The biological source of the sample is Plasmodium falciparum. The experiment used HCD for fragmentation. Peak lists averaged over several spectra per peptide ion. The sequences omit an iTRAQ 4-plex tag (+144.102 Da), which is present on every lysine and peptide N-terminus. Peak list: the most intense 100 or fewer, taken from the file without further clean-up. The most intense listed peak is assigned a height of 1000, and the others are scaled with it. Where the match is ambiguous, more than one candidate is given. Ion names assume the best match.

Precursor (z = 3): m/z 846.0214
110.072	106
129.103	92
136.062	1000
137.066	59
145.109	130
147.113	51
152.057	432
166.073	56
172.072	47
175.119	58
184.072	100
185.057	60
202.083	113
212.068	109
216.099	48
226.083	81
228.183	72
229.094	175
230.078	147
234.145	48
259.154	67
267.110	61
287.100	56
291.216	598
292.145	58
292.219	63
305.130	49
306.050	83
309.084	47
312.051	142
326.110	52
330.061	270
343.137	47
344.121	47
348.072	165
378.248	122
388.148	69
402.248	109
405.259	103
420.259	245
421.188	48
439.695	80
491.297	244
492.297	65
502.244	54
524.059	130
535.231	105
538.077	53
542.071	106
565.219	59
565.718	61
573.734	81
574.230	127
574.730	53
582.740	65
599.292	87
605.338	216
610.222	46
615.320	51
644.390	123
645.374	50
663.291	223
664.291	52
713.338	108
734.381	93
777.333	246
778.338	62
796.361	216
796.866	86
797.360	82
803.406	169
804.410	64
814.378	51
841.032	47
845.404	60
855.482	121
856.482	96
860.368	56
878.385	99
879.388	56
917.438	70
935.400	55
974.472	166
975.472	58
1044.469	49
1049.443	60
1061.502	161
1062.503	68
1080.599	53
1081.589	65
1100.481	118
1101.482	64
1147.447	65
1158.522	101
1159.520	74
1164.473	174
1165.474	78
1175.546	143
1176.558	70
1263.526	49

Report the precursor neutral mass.
Applying (m/z − 1.00728) × 3 yields 2535.042 Da.

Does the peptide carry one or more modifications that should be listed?
Yes, record oxidation on M1 and phosphorylation on S15.

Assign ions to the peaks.
y(1) 291.216; y(2) 420.259; y(3) 491.297; y(4) 605.338; y(5) 734.381; b(1) 292.145; b(2) 421.188; b(3) 535.231; b(4) 663.291; b(5) 777.333; b(6) 878.385; b(7) 935.400; b(8) 1049.443; b(9) 1164.473; y(2)-H2O 402.248; y(6)-H3PO4 803.406; y(7)-H3PO4 917.438; y(8)-H3PO4 974.472; y(9)-H3PO4 1061.502; y(10)-H3PO4 1175.546; b(4)-CH4SO 599.292; b(5)-CH4SO 713.338; b(6)-CH4SO 814.378; b(6)-H2O 860.368; b(9)-CH4SO 1100.481; b(9)-NH3 1147.447; internal GND 287.100; internal TGND 388.148; whole tag 145.109; y(1) 13C 292.219; y(3) 13C 492.297; b(4) 13C 664.291; b(5) 13C 778.338; y(6)-H3PO4 13C 804.410; b(6) 13C 879.388; y(8)-H3PO4 13C 975.472; y(9)-H3PO4 13C 1062.503; b(9)-CH4SO 13C 1101.482; b(9) 13C 1165.474; y(10)-H3PO4 13C 1176.558

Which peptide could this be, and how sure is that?
M[+15.9949]ENQNTGNDVNSGNS[+79.9663]ENAEK
Match confidence: 98%